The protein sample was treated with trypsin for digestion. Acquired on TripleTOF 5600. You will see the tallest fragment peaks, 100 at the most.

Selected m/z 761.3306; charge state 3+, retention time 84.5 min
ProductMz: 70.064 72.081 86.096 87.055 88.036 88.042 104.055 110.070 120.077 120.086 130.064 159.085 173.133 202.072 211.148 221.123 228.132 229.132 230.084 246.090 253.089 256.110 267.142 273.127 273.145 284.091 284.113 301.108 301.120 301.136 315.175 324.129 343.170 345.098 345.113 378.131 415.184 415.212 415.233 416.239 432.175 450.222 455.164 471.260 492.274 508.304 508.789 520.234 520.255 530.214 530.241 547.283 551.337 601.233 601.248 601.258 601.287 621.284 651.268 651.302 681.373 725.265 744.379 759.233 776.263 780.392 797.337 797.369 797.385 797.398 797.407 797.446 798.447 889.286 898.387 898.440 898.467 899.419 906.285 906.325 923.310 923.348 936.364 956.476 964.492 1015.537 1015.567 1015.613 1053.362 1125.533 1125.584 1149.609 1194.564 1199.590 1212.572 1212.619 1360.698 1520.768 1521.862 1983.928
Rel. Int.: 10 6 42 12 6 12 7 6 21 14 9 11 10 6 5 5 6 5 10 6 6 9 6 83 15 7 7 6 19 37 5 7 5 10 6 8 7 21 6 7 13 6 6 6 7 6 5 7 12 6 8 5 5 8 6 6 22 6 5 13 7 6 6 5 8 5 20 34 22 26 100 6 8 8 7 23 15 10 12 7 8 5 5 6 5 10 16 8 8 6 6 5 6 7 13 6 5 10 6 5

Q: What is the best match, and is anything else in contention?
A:
  NWMNDDFFSNLTPVADHMK (confidence 99%)

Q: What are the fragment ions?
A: imm. P at 70.06, imm. V at 72.08, imm. L/I at 86.10, a1 at 87.06, imm. D at 88.04, imm. M at 104.06, imm. H at 110.07, a2 at 273.13, b2-NH3 at 284.11, b2 at 301.14, internal-SNL at 315.18, internal-ADH at 324.13, internal-NDD at 345.11, internal-DDF at 378.13, y3 at 415.21, b3 at 432.18, internal-PVADH at 520.26, y4 at 530.24, y5 at 601.29, internal-PVADHM at 651.30, b6-NH3 at 759.23, b6 at 776.26, y7-NH3 at 780.39, y7 at 797.40, y8 at 898.44, b7-NH3 at 906.33, b7 at 923.35, b8-NH3 at 1053.36, y10 at 1125.58, y11-H2O at 1194.56, y11 at 1212.62